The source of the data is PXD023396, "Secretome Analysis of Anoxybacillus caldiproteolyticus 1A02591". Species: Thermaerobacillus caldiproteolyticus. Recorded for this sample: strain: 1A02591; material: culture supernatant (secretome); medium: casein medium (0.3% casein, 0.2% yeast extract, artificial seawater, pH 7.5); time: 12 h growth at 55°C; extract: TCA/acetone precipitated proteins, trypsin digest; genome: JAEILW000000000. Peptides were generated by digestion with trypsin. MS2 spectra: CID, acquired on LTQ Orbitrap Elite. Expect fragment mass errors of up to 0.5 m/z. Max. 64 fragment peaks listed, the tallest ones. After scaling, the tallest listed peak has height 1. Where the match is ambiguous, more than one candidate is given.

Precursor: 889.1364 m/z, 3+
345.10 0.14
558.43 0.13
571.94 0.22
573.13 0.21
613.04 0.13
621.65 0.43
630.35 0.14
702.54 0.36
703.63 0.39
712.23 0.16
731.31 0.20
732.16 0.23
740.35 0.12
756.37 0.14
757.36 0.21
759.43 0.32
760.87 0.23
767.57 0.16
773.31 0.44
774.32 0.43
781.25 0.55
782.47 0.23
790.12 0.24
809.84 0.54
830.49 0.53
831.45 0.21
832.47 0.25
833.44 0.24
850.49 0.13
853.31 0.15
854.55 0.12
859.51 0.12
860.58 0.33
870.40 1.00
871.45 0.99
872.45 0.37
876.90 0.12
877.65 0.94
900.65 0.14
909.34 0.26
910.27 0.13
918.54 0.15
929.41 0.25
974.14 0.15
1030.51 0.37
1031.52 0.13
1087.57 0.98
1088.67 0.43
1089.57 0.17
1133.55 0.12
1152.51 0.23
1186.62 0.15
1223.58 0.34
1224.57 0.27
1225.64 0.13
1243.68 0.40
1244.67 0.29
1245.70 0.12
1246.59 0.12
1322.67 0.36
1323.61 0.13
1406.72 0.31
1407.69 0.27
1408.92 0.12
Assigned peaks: 345.10 = y3, 630.35 = b11^2+, 702.54 = y6, 712.23 = b12^2+, 740.35 = b13^2+, 790.12 = b14^2+, 830.49 = y7, 831.45 = y7 iso1, 832.47 = b7-18, 850.49 = b7, 918.54 = b17^2+, 929.41 = y8, 1030.51 = y9, 1031.52 = y9 iso1, 1087.57 = y10, 1088.67 = y10 iso1, 1186.62 = y11, 1243.68 = y12, 1244.67 = y12 iso1, 1406.72 = y13, 1407.69 = y13 iso1
Top hit: QLKDVEHPNVVYGVGTVQEEVGLR - 0.99
Molecular formula: C117H189N33O38
Monoisotopic mass: 2664.3871 Da
Precursor mass error: +0.1 ppm
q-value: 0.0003
Source protein: Endoglucanase (HNR31_000514, A0A7V9Z474)
Residues: 196-219
Neutral mass: 2664.387 Da
Order taken from the database: Q1-H7, P8-V11, E19-V21, G22-R24